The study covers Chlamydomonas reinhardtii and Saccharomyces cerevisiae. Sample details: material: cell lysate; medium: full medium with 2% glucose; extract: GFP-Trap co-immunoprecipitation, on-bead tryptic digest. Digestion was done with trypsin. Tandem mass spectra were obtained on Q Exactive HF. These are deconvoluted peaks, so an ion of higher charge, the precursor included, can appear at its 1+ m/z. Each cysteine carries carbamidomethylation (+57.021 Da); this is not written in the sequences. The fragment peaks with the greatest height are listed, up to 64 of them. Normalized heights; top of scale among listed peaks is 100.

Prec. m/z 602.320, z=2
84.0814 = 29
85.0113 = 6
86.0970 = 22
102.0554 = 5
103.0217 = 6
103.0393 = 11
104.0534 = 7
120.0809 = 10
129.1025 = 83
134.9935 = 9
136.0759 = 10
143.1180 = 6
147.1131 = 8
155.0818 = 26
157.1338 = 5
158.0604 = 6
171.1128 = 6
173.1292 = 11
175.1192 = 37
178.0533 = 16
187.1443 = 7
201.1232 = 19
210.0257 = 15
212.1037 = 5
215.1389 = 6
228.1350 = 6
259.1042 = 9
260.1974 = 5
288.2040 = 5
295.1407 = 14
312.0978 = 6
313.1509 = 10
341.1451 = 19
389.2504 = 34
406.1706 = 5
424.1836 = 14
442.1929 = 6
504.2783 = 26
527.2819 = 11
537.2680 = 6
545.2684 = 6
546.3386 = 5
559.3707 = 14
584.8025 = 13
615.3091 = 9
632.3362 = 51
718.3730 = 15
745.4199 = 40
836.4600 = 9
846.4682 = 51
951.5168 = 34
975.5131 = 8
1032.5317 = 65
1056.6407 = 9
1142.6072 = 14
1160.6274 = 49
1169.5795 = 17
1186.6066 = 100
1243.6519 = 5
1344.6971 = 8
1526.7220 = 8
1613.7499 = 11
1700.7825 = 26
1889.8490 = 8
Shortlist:
* [Carbamyl]-KGETLQDTIR	90%
Elemental formula: C49H86N16O19 | Backbone bonds with an ion: 9 of 9 | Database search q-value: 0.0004 | Source protein: Multifunctional protein URA2 (URA2, P07259) | Residues: 1990-1999
Annotated peaks: 175.1192 [y1] | 288.2040 [y2] | 389.2504 [y3] | 504.2783 [y4] | 632.3362 [y5] | 745.4199 [y6] | 846.4682 [y7] | 975.5131 [y8] | 1032.5317 [y9] | 615.3091 [y5-NH3] | 212.1037 [b2-NH3] | 341.1451 [b3-NH3] | 442.1929 [b4-NH3] | 84.0814 [immonium K-NH3] | 86.0970 [immonium L/I] | 102.0554 [immonium E]